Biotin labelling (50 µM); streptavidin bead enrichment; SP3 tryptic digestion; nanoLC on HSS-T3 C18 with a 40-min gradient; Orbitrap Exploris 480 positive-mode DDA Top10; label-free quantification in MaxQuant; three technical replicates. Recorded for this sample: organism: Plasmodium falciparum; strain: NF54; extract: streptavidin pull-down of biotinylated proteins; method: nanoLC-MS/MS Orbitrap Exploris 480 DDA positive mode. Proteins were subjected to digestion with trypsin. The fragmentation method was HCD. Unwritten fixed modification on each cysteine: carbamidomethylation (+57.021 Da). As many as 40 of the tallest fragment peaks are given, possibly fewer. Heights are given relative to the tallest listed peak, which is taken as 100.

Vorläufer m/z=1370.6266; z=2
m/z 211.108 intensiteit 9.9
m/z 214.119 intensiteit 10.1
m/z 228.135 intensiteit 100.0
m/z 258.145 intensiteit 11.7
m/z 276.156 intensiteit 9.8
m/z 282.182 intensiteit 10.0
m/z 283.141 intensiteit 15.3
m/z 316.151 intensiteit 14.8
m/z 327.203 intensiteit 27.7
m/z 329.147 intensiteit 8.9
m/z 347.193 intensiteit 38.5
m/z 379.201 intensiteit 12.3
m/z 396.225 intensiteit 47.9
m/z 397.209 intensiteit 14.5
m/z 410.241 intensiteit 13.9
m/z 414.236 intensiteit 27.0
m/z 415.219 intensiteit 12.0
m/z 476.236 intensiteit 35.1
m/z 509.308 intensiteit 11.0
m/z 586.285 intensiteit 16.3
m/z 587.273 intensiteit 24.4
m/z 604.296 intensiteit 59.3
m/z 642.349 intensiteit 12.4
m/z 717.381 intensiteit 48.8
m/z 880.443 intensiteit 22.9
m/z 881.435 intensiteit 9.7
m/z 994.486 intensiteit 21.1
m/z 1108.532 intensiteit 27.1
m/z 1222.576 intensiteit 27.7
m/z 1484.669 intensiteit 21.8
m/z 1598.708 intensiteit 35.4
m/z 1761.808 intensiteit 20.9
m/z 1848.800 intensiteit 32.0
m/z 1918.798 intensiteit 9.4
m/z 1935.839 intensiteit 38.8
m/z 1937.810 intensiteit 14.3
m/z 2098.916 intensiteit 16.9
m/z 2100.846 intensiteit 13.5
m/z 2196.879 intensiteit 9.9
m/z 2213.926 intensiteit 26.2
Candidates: {"LNVSIDYSSYNDFNNNYIQEAEK": "confident"}
Modifications: none
Molecular formula: C120H174N30O44
Calculated mass: 2739.2300 Da
Matched intensity: 87%
Peak annotations:
211.108 b2-NH3+
214.119 int. NV
228.135 b2+
258.145 y2-H2O+
276.156 y2+
316.151 int. SID
327.203 b3+
329.147 int. QEA
347.193 y3+
396.225 b4-H2O+
397.209 b4-NH3+
414.236 b4+
415.219 int. VSID
476.236 y4+
509.308 b5-H2O+
586.285 y5-H2O+
587.273 y5-NH3+
604.296 y5+
642.349 b6+
717.381 y6+
880.443 y7+
994.486 y8+
1108.532 y9+
1222.576 y10+
1484.669 y12+
1598.708 y13+
1848.800 y15+
1918.798 y16-NH3+
1935.839 y16+
2098.916 y17+
2213.926 y18+